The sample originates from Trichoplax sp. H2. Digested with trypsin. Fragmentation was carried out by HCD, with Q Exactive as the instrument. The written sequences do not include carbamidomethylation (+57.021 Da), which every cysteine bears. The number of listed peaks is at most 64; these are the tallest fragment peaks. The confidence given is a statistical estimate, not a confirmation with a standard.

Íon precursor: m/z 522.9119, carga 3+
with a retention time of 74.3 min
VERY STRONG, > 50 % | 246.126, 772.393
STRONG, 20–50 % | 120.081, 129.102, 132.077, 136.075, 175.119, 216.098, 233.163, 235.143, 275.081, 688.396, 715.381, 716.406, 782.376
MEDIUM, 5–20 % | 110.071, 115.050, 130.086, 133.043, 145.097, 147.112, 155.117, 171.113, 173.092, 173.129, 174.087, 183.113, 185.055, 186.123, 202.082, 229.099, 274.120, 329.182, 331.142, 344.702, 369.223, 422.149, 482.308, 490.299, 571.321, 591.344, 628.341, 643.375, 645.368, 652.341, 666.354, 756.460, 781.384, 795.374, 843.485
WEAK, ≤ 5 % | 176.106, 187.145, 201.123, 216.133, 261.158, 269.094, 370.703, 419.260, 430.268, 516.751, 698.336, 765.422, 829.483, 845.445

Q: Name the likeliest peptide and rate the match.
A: NCFIDDNPTASGKK [99%]

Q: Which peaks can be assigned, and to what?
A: 120.081 (imm(F)); 129.102 (y_1-H2O); 130.086 (y_1-NH3); 133.043 (imm(C(cam))); 147.112 (y_1); 275.081 (b_2); 344.702 (y_7(2+)); 419.260 (y_4); 422.149 (b_3); 490.299 (y_5); 516.751 (y_10(2+)); 591.344 (y_6); 688.396 (y_7)
Probable second peptide in the scan: CLGSGPGLER [z=2] - 175.119 (y_1); 274.120 (b_2); 331.142 (b_3); 571.321 (y_5); 628.341 (y_6); 772.393 (y_8)